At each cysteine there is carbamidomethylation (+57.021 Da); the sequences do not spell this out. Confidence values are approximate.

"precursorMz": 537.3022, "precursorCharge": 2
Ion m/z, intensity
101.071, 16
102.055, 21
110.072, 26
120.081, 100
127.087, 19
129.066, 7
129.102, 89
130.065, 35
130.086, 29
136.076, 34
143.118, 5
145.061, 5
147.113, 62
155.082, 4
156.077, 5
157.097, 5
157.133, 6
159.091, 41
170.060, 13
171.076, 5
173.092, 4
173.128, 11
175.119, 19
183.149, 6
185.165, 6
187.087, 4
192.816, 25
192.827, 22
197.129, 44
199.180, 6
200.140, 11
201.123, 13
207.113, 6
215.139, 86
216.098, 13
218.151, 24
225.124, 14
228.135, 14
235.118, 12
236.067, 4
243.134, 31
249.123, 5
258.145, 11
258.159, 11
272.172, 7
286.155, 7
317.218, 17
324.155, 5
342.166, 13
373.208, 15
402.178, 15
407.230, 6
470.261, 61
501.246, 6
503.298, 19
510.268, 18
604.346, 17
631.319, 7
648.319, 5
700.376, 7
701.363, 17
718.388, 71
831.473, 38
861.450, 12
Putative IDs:
* ELINTWVAK (confidence 0.99)
Modifications: none | Molecular formula: C50H80N12O14 | Calculated monoisotopic mass: 1072.5917 Da | Precursor mass error: -1.7 ppm | Intensity explained: 57% | Cleavages seen: 7 of 8 | Organism: Homo sapiens | Precursor neutral mass: 1072.590 Da | Order not shown by the fragments: E1-L2
Peak identities:
147.113 → y(1)
218.151 → y(2)
317.218 → y(3)
503.298 → y(4)
604.346 → y(5)
718.388 → y(6)
831.473 → y(7)
243.134 → b(2)
470.261 → b(4)
129.102 → y(1)-H2O
130.086 → y(1)-NH3
200.140 → y(2)-H2O
201.123 → y(2)-NH3
700.376 → y(6)-H2O
701.363 → y(6)-NH3
407.230 → y(7)-H2O^2
225.124 → b(2)-H2O
102.055 → a(1)
215.139 → a(2)
216.098 → int(NT)
228.135 → int(IN)
258.159 → int(WV-CO)
286.155 → int(WV)
402.178 → int(NTW)
501.246 → int(NTWV)
159.091 → imm. W

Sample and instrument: The sample was obtained from Homo sapiens. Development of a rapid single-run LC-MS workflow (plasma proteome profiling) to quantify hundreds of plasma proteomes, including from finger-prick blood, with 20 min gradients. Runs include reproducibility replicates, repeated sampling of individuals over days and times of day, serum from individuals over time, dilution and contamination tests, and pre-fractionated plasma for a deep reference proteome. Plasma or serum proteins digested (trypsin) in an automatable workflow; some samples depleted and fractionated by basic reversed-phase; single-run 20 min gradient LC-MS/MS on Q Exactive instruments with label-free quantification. Recorded for this sample: extract: depleted plasma, basic reversed-phase peptide fraction; fraction: 2. Fragmentation by HCD.